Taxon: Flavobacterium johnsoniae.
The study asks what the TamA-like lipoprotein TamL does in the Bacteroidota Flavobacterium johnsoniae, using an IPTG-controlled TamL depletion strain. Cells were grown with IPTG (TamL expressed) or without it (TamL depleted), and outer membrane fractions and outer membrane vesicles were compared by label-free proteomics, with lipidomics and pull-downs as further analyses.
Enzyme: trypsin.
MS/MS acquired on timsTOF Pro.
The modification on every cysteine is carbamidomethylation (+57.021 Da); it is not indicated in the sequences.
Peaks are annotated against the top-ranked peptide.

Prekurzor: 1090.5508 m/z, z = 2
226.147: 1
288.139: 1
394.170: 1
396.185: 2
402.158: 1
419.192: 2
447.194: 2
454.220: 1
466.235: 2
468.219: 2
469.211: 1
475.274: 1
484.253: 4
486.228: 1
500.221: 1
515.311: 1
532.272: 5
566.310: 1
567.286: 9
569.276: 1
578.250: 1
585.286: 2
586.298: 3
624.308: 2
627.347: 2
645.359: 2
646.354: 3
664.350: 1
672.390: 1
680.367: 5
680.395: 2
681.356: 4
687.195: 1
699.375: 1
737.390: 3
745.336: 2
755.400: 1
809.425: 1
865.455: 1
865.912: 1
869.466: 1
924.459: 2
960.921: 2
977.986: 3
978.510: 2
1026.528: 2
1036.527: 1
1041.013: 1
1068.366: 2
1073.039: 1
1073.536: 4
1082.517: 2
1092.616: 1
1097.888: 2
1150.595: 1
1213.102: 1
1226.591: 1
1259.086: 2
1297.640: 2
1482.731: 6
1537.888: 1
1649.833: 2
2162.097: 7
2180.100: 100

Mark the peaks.
419.192 = y3 | 532.272 = y4 | 645.359 = y5 | 1036.527 = y8 | 1150.595 = y9 | 1297.640 = y10 | 1482.731 = y12 | 1026.528 = y18^2 | 484.253 = b6 | 755.400 = b9 | 402.158 = y3-17 | 627.347 = y5-18 | 396.185 = b5-17 | 466.235 = b6-18 | 567.286 = b7-18 | 680.367 = b8-18 | 681.356 = b8-17 | 737.390 = b9-18 | 865.455 = b10-18 | 2180.100 = p

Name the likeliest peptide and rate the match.
AGVANATIGQFNIDYILDER
P(correct): 99%

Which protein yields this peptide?
Starch-binding associating with outer membrane (SAMN05444388_1079, A0A1M5QF66), residues 464 to 483.

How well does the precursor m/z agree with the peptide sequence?
A theoretical m/z of 1090.5527 puts the error at -1.8 ppm.

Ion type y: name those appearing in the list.
y3, y4, y5, y8, y9, y10, y12 and y18.